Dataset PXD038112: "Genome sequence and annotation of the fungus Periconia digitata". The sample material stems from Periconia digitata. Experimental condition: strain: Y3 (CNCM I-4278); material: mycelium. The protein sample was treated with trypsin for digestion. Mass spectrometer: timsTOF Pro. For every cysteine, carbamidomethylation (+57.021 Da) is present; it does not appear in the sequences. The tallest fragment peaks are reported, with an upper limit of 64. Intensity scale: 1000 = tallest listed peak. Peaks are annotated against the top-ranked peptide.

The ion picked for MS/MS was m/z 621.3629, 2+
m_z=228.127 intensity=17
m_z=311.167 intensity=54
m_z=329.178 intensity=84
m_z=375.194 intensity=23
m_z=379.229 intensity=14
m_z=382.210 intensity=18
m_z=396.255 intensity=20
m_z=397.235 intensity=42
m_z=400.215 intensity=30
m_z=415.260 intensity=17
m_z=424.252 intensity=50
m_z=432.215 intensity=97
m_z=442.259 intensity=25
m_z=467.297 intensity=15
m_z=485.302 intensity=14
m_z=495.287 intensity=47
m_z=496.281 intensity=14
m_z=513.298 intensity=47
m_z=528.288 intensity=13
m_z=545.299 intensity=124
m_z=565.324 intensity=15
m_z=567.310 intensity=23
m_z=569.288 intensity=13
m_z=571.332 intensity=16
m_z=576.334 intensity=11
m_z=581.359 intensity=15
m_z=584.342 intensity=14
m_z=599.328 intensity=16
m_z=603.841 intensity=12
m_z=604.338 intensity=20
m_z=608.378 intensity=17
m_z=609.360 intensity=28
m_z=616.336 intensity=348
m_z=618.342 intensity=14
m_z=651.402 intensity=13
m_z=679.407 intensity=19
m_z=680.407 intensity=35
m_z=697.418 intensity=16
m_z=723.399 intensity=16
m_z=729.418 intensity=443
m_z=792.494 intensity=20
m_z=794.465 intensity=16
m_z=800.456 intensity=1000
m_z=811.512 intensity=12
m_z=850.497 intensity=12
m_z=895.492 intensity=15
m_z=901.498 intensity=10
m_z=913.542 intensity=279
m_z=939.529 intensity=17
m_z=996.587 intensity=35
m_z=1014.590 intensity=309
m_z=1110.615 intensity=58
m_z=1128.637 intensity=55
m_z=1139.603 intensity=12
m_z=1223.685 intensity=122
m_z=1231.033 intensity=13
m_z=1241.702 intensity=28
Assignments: 800.456 [y8] | 729.418 [y7] | 616.336 [y6] | 1014.590 [y10] | 913.542 [y9] | 545.299 [y5] | 432.215 [y4] | 329.178 [b3] | 1110.615 [y11-H2O] | 1128.637 [y11] | 311.167 [b3-H2O] | 424.252 [b4-H2O] | 495.287 [b5-H2O] | 513.298 [b5] | 996.587 [y10-H2O] | 400.215 [int(NTIA)] | 609.360 [b6-NH3] | 1241.702 [precursor] | 442.259 [b4] | 375.194 [y3] | 792.494 [b8-H2O] | 679.407 [b7-H2O] | 608.378 [b6-H2O] | 697.418 [b7] | 485.302 [a5] | 850.497 [b9-NH3]
Likeliest peptide: LNTIALALGAER (0.99)
Modified residues: none
Formula: C54H96N16O17
Calculated monoisotopic mass: 1240.7139 Da
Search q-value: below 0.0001
Taxon: Periconia digitata
Order not fixed by the main ion series: A10-R12